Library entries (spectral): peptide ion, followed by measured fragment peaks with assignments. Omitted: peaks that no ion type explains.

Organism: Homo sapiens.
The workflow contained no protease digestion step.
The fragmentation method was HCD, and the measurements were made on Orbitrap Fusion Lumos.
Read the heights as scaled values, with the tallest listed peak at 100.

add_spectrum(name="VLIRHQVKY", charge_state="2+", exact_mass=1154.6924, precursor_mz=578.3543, mz=np.array([110.071, 136.076, 185.165, 213.160, 310.176, 374.235, 423.769, 482.346, 487.816, 569.350, 569.842, 619.405, 747.463, 818.536, 846.531, 943.552]), intensity=np.array([29, 18, 16, 13, 51, 47, 23, 13, 58, 11, 16, 17, 54, 72, 100, 21]), assignment=["immonium H", "immonium Y", "a2", "b2", "y2", "b6^2+", "b7^2+", "b4", "b8^2+", "parent-H2O^2+", "parent-NH3^2+", "b5", "b6", "a7", "b7", "y7"])
Probability: 0.99

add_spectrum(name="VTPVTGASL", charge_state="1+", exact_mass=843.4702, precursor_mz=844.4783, mz=np.array([159.076, 169.133, 173.128, 197.128, 201.124, 216.098, 219.134, 230.113, 270.181, 290.170, 298.176, 317.145, 329.181, 355.197, 369.250, 379.234, 397.244, 399.224, 426.234, 430.229, 448.240, 480.280, 498.291, 513.267, 537.305, 555.315, 598.354, 608.341, 626.351, 644.361, 695.373, 713.381, 745.408, 826.461]), intensity=np.array([10, 43, 4, 43, 14, 5, 22, 19, 4, 4, 82, 24, 9, 23, 9, 4, 13, 7, 51, 21, 39, 11, 6, 24, 7, 5, 6, 15, 40, 100, 8, 5, 5, 4]), assignment=["internal-TG", "internal-PV-CO", "a2", "internal-PV", "b2", "internal-GAS", "y2", "internal-TGA", "a3", "y3", "b3", "internal-TGAS", "y4-H2O", "internal-PVTG", "a4", "b4-H2O", "b4", "internal-TPVT", "internal-PVTGA", "y5-H2O", "y5", "b5-H2O", "b5", "internal-PVTGAS", "b6-H2O", "b6", "a7", "b7-H2O", "b7", "y7", "b8-H2O", "b8", "y8", "parent-H2O"])
Probability: 0.99

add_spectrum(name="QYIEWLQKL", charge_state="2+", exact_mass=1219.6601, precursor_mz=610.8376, mz=np.array([136.075, 159.092, 260.197, 264.134, 274.118, 292.129, 370.244, 371.228, 388.186, 388.255, 405.213, 428.229, 429.211, 501.340, 516.244, 517.231, 601.831, 687.419, 702.325, 703.311, 798.455, 799.442, 815.407, 929.545, 943.467]), intensity=np.array([22, 25, 100, 73, 37, 37, 38, 43, 50, 27, 16, 19, 28, 44, 36, 21, 84, 57, 40, 34, 24, 17, 34, 68, 49]), assignment=["immonium Y", "immonium W", "y2", "a2", "b2-H2O", "b2", "y3-H2O", "y3-NH3", "b3-NH3", "y3", "b3", "internal-WLQ", "internal-IEW", "y4", "b4-H2O", "b4-NH3", "parent-H2O^2+", "y5", "b5-H2O", "b5-NH3", "y6-H2O", "y6-NH3", "b6-H2O", "y7", "b7-H2O"])
Probability: 0.99